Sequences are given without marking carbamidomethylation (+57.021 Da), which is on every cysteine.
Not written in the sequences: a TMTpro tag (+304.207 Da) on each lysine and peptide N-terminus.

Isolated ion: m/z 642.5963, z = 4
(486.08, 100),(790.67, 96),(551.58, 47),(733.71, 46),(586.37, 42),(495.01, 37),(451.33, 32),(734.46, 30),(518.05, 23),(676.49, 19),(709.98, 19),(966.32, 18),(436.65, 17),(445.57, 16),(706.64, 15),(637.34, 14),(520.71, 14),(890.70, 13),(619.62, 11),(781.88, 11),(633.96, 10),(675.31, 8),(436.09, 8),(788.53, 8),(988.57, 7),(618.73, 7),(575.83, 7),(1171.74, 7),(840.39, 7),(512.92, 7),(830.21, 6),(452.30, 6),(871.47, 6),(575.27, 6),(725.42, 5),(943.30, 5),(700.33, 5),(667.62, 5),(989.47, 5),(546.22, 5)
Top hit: AGEIITVLDDSDPNWWK, 0.99
Modifications: only the fixed ones; Mass error: -0.1 ppm; Explained intensity: 58%; Backbone bonds with an ion: 11 of 16; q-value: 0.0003; Precursor neutral mass: 2566.356 Da
Ions assigned: y_1 451.33, y_1 isotope 452.30, b_7 2+ 495.01, y_5 2+ 518.05, b_8 2+ 551.58, y_6 2+ 575.27, y_7 2+ 618.73, y_2 637.34, b_4 675.31, y_8 2+ 676.49, b_11 2+ 709.98, y_9 2+ 733.71, y_10-NH3 2+ or y_10-H2O 2+ 781.88, b_5 788.53, y_10 2+ 790.67, y_11 2+ 840.39, b_6-H2O 871.47, y_12 2+ 890.70, b_15 2+ 966.32, b_7 988.57, b_7 isotope 989.47

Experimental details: Sample: Mus musculus. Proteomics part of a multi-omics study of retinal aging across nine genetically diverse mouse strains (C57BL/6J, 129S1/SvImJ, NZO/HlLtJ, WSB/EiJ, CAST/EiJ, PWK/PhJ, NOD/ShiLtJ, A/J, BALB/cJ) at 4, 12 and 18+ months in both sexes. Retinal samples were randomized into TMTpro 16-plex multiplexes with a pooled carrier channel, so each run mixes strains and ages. Conditions of this sample: material: retina; mixed conditions: nine mouse strains at 4, 12 and 18 months, both sexes, plus pooled carrier channel. The protease used was trypsin. Spectra from Orbitrap Eclipse, fragmentation method CID. Fragment tolerance: 0.5 m/z.